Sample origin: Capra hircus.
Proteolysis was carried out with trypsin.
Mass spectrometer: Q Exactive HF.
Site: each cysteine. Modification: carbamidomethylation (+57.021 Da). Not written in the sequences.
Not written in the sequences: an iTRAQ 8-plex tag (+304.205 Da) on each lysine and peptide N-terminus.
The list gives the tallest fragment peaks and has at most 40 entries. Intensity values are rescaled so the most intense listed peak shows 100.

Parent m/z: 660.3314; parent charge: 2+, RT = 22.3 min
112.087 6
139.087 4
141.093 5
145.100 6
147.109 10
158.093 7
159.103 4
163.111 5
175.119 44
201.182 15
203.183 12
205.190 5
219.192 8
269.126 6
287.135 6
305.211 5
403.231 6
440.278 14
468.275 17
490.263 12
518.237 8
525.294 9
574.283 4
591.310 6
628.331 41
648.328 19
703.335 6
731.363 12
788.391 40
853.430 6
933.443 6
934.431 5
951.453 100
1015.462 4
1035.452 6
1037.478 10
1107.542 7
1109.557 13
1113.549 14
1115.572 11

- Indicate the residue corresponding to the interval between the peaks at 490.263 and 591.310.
  They sit 101.047 apart, and that matches threonine (T) (residue mass 101.048).

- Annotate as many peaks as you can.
  y1+ 175.12, y3+ 403.23, y4+ 490.26, y5+ 591.31, y6+ 648.33, b1+ 468.28, b2+ 525.29, y1-NH3+ 158.09, y2-NH3+ 287.14, y5-NH3+ 574.28, y7-CH4SO+ 731.36, y8-CH4SO+ 788.39, b6-CH4SO+ 853.43, a1+ 440.28, precursor-CH4SO++ 628.33, imm(R-NH3) 112.09, cleaved tag 305.21

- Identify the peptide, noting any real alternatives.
  1) YGM[Oxidation]GTSVER | 0.99

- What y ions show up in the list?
  y1, y3, y4, y5 and y6.

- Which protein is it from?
  Pyruvate dehydrogenase E1 component subunit alpha (A0A8C2NRC7), residues 228 to 236; number of other genes with the same peptide: 7.